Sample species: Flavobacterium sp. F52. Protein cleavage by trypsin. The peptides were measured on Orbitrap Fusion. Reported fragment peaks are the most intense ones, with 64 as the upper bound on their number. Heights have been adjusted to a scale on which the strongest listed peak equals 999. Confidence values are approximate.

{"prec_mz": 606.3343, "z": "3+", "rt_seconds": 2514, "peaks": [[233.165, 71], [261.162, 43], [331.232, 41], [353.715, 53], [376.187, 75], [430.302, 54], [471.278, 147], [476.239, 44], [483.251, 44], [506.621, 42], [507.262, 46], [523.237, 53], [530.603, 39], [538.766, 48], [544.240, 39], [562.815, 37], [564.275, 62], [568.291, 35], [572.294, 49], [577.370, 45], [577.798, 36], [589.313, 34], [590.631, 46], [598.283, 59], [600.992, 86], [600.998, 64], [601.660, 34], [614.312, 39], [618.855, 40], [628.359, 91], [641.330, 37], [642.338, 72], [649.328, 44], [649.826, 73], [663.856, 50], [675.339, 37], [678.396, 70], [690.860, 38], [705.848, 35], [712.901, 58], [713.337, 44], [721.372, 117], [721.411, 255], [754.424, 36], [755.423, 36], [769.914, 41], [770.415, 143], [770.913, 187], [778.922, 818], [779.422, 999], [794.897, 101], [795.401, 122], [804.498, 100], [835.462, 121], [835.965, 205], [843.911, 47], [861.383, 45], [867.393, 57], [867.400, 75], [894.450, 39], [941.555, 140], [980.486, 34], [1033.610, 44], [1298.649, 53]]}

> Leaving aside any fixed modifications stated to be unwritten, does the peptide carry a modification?
None to report.

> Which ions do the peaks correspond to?
233.165 = a2 | 261.162 = b2 | 331.232 = y3 | 376.187 = b3 | 430.302 = y4 | 471.278 = y8^2 | 507.262 = b9^2 | 564.275 = b10^2 | 577.370 = y5 | 628.359 = y11^2 | 712.901 = y13-NH3^2 | 721.411 = y13^2 | 769.914 = y14-H2O^2 | 770.415 = b14-H2O^2 | 770.913 = b14-H2O^2 13C | 778.922 = y14^2 | 779.422 = y14^2 13C | 804.498 = y7 | 835.462 = y15^2 | 835.965 = y15^2 13C | 941.555 = y8

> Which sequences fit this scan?
FLDSVNSLHNIFVAIK
P(correct): 99%
Runners-up: none close

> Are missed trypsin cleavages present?
The peptide contains none.